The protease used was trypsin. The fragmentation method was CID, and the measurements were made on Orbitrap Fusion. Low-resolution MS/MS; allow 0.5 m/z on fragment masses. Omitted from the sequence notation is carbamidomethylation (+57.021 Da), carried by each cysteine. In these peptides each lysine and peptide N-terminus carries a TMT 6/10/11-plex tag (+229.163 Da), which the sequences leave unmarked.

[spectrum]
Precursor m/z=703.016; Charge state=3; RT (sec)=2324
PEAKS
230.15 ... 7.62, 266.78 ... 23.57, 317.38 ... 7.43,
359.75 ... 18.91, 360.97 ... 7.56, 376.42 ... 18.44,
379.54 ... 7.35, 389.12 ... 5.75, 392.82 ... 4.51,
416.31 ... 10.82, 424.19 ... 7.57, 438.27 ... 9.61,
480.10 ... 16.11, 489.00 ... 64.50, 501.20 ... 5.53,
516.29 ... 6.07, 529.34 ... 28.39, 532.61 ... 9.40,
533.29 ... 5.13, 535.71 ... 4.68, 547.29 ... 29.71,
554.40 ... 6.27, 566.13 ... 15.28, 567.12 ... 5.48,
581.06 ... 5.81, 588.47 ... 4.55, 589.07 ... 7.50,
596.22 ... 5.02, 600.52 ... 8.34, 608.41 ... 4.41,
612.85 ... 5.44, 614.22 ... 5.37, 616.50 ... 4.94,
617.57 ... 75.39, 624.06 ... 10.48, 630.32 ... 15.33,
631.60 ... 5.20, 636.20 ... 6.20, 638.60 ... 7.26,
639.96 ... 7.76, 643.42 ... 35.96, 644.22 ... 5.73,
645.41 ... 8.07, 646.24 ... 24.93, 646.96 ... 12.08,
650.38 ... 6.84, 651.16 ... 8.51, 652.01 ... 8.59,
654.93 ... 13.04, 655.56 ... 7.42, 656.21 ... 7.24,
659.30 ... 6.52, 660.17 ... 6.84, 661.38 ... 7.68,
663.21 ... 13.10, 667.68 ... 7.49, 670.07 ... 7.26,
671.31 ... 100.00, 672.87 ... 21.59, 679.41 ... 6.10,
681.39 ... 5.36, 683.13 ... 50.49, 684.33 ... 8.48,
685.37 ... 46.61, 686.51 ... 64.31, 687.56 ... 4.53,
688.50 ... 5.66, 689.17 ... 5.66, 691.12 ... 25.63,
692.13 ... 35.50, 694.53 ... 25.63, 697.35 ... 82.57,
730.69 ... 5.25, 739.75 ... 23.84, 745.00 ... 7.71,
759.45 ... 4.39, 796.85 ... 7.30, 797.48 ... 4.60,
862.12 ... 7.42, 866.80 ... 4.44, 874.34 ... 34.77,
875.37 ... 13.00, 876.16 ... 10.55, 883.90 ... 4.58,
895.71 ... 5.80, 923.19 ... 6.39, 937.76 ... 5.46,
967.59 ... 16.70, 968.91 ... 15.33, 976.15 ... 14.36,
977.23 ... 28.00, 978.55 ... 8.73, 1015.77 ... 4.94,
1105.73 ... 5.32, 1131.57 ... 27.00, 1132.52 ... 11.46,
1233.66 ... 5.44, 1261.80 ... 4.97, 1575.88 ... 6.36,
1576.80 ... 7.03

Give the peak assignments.
266.78 y2++, 359.75 y4++, 376.42 y1, 489.00 y6++, 532.61 y2, 566.13 b8++, 617.57 y9++, 630.32 b3, 686.51 b10-H2O++, 697.35 parent-H2O+++, 739.75 y11++, 759.45 b4, 796.85 y12++, 874.34 b5, 875.37 b5 isotope, 1131.57 b8, 1132.52 b8 isotope, 1233.66 y9

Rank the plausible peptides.
ERDEDAADEEADRK
Match probability: 99%

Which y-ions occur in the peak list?
y1, y2, y4, y6, y9, y11 and y12.

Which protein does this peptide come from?
RRP15-like protein (PAPYR_3575, A0ABQ8UQ78), residues 168 to 181.